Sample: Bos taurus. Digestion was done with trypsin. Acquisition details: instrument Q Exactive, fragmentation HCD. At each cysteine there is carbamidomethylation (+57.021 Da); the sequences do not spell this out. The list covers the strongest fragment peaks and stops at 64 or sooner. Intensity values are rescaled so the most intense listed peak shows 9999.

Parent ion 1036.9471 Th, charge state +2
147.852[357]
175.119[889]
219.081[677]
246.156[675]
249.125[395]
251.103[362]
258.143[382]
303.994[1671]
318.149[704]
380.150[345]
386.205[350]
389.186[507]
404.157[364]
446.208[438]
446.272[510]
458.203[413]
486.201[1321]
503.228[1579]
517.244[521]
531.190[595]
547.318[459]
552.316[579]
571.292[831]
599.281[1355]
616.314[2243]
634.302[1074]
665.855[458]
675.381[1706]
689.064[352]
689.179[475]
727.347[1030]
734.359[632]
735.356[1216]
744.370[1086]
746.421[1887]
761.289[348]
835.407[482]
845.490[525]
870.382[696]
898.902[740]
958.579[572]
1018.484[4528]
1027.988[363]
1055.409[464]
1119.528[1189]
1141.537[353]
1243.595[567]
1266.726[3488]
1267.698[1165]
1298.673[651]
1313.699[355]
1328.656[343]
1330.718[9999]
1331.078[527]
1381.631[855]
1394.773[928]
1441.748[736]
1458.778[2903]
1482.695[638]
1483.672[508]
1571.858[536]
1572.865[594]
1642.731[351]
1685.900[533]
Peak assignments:
mz,ion
634.30,y(5)
735.36,y(6)
1018.48,y(8)
1119.53,y(9)
1381.63,y(11)
1482.70,y(12)
1642.73,y(13)
870.38,y(14)++
898.90,y(15)++
1055.41,b(9)
258.14,y(2)-NH3
386.21,y(3)-H2O
249.13,a(2)
Putative peptide: FEGPCTDFTPWTTEEQK
Certainty: near certain
Modifications: only the fixed ones; Molecular formula: C92H129N21O32S; Monoisotopic mass: 2071.8833 Da; Precursor mass error: -1.8 ppm; Share of listed intensity explained: 20%; Backbone bonds with an ion: 9 of 16; Protein: DnaJ homolog subfamily C member 2 (DNAJC2, Q1RMH9); Position in protein: 544-560; Organism: Bos taurus; Order taken from the database: F1-E2, D7-F8, P10-W11, T13-K17
Another precursor seems to contribute: VAM(ox)ANIQPQM(ox)LVAGATSIAR, charge 2, m/z 1037.54; its peaks: y(1) 175.12, y(2) 246.16, b(3) 318.15, b(4) 389.19, y(4) 446.27, b(5) 503.23, y(5) 547.32, b(6) 616.31, y(7) 675.38, b(7) 744.37, y(8) 746.42, y(9) 845.49, y(13) 1330.72, y(14) 1458.78, y(15) 1571.86, y(16) 1685.90